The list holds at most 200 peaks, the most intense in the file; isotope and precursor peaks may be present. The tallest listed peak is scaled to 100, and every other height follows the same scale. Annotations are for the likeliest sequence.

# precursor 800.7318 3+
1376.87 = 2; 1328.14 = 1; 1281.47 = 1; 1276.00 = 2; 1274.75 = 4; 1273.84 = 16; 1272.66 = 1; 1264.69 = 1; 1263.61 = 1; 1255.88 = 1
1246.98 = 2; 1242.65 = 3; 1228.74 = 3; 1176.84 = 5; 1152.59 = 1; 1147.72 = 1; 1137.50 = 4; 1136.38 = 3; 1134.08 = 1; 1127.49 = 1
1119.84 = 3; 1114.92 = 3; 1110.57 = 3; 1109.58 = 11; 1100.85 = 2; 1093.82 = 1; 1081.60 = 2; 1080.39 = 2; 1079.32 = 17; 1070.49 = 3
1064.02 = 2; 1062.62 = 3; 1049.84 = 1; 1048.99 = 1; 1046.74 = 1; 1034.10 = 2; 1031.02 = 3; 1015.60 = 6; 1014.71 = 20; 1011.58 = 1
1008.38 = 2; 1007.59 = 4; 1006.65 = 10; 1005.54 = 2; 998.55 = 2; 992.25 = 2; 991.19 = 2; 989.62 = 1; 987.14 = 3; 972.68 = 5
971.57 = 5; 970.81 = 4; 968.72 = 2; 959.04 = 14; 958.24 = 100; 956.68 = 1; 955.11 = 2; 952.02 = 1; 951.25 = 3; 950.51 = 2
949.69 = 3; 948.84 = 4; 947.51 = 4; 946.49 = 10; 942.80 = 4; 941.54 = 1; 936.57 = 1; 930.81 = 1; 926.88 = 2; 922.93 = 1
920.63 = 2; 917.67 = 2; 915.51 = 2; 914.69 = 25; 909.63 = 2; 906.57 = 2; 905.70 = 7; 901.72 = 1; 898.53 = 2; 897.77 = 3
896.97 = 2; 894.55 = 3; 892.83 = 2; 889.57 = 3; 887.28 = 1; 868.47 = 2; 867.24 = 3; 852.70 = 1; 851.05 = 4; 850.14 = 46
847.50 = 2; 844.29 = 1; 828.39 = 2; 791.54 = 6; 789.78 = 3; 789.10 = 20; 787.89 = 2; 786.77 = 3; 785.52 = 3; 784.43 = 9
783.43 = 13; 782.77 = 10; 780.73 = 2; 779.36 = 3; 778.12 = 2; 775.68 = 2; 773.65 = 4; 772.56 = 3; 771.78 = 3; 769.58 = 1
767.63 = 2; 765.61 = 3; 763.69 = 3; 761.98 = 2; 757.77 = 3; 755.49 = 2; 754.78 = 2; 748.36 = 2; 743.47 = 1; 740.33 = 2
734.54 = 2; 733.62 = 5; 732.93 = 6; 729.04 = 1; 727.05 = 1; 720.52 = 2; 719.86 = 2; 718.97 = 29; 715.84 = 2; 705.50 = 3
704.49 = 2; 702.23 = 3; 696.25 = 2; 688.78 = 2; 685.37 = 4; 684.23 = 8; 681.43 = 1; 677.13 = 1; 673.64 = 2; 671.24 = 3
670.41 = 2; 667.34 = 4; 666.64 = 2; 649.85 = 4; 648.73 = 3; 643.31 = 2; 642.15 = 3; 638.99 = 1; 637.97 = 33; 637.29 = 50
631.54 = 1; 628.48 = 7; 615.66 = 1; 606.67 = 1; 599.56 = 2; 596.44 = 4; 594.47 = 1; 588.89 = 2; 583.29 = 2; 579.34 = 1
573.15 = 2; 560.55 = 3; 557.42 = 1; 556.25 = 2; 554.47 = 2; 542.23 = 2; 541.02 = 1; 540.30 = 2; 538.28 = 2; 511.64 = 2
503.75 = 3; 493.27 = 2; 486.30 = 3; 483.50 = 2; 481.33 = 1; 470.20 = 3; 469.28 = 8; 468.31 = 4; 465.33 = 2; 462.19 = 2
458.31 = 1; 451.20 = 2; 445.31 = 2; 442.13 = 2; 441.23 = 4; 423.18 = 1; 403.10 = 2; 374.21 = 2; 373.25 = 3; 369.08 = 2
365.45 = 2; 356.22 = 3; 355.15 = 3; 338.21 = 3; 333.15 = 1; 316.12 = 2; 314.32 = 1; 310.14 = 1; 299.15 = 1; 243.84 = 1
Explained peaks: 596.44 y5+; 733.62 y6+; 1006.65 y9+; 1119.84 y10+; 1176.84 y11+; 1273.84 y12+; 637.29 y12++; 718.97 y13++; 850.14 y15++; 914.69 y16++; 958.24 y17++; 1014.71 y18++; 373.25 b3+; 486.30 b4+; 684.23 b6-H2O+; 783.43 b7-H2O+; 946.49 b8-H2O+; 1109.58 b9-H2O+; 1079.32 y19++ or b19-H2O++; 734.54 y6+ isotope; 1007.59 y9+ isotope; 1274.75 y12+ isotope
Proposed sequence: QDEISEVYYPGLTTAHLEQAK(+8) - 99%
PTMs: a heavy SILAC label on K21
Theoretical neutral mass: 2399.1736 Da
Mass error: -0.0 ppm
Backbone bonds with an ion: 11 of 20
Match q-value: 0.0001
From protein: cysteine-S-conjugate beta-lyase (NWMN_0350, A0A0H3K6W7)
Organism: Staphylococcus aureus
Residues the ladder does not order: Q1-E3, V7-Y8, T13-A15, L17-K21

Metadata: This sample is of Staphylococcus aureus subsp. aureus str. Newman origin. The protease used was trypsin. The peptide ions were fragmented by CID. MS2 resolution: low (0.5 m/z tolerance).